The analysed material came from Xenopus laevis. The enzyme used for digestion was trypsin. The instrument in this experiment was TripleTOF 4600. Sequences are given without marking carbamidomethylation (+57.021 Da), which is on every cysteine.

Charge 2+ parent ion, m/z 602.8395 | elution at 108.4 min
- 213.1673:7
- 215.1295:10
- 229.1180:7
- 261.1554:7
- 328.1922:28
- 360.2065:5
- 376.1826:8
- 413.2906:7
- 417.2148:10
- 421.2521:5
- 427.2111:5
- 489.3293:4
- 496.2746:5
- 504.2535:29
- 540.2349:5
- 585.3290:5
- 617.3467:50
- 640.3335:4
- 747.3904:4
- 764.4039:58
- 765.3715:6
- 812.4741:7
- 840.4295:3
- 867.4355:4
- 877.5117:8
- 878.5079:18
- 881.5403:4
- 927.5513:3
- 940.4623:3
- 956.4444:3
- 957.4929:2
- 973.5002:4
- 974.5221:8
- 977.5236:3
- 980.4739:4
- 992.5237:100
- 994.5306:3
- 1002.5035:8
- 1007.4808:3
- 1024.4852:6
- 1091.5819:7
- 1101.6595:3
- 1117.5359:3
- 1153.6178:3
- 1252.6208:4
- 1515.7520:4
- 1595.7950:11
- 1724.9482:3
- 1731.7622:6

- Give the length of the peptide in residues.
  A total of 10 residues.

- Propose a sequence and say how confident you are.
  LVDLFLSNQR - almost certain, 99%

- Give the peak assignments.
  417.21 (y3), 504.25 (y4), 617.35 (y5), 764.40 (y6), 992.52 (y8), 1091.58 (y9), 328.19 (b3), 747.39 (y6-17), 974.52 (y8-18), 229.12 (int. DL)